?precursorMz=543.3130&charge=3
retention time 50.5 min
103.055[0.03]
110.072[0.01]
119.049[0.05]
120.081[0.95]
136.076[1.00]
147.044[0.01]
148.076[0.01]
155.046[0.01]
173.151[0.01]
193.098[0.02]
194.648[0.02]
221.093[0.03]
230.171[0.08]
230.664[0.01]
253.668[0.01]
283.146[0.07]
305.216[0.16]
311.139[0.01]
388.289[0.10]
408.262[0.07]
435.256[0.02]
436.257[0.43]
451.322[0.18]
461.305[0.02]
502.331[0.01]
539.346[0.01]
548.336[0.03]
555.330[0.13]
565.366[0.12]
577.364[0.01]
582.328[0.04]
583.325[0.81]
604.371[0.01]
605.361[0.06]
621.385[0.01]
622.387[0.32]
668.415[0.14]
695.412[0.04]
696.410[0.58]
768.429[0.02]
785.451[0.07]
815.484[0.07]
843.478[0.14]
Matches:
1. [+304.2071]-MFIFYGNK[+304.2071], 0.99
Chemical formula: C66[13C]14H120N12[15N]4O17S; Calculated monoisotopic mass: 1626.9089 Da; Precursor error: +5.1 ppm; Bonds covered: 7 of 7; Source protein: AP-2 complex subunit alpha-2 (Ap2a2, P17427); Residues: 737-744; Organism: Mus musculus; Observed mass: 1626.917 Da; Order taken from the database: none
Labelled peaks: F immonium 120.081; Y immonium 136.076; YG-28 internal 193.098; YG internal 221.093; FY-28 internal 283.146; tag ion 305.216; FY internal 311.139; a1 408.262; b1 436.257; y1 451.322; y2-17 548.336; a2 555.330; y2 565.366; b2 583.325; y3-17 605.361; y3 622.387; a3 668.415; b3 696.410; y4-17 768.429; y4 785.451; a4 815.484; b4 843.478

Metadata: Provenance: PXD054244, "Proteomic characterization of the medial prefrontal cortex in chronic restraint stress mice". The sample was prepared from Mus musculus. The protease here was trypsin. Acquired on Orbitrap Fusion Lumos.